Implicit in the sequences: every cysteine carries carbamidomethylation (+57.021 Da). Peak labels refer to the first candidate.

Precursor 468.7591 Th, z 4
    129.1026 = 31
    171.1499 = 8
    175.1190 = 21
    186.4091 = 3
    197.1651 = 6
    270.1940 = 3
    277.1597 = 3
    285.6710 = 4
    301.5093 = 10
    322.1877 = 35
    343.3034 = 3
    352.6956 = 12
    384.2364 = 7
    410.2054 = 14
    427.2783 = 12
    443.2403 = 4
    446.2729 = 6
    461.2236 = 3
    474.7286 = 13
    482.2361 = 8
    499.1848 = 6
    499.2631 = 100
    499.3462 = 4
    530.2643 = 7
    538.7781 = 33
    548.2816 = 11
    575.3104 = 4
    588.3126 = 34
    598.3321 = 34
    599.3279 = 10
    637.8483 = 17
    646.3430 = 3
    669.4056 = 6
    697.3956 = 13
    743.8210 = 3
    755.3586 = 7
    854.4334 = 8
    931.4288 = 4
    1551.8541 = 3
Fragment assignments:
| m/z | ion |
|---|---|
| 175.1190 | y1 |
| 322.1877 | y2 |
| 548.2816 | y4 |
| 352.6956 | y5 2+ |
| 410.2054 | y6 2+ |
| 474.7286 | y7 2+ |
| 538.7781 | y8 2+ |
| 588.3126 | y9 2+ |
| 637.8483 | y10 2+ |
| 270.1940 | b2 |
| 384.2364 | b3 |
| 499.2631 | b4 |
| 598.3321 | b5 |
| 697.3956 | b6 |
| 931.4288 | y7-NH3 |
| 482.2361 | b4-NH3 |
| 669.4056 | a6 |
Peptide: RLNDVVVKEDRPEFR
Posterior probability: 99%
Modifications: none
Chemical formula: C81H134N26O25
Calculated mass: 1871.0013 Da
Precursor error: +3.2 ppm
Matched intensity: 71%
Cleavages seen: 12 of 14
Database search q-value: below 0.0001
Protein match: Large ribosomal subunit protein uL30 (rpmD, A0ABY6IDS8)
Protein positions: 30-44
Taxon: Streptomyces peucetius
Neutral mass: 1871.007 Da
Order taken from the database: R1-L2, P12-E13

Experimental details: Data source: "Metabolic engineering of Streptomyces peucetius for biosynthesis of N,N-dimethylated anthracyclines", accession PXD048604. Taxonomy: Streptomyces peucetius subsp. caesius. Proteins were digested with trypsin. Fragmentation was carried out by HCD, with Q Exactive HF as the instrument.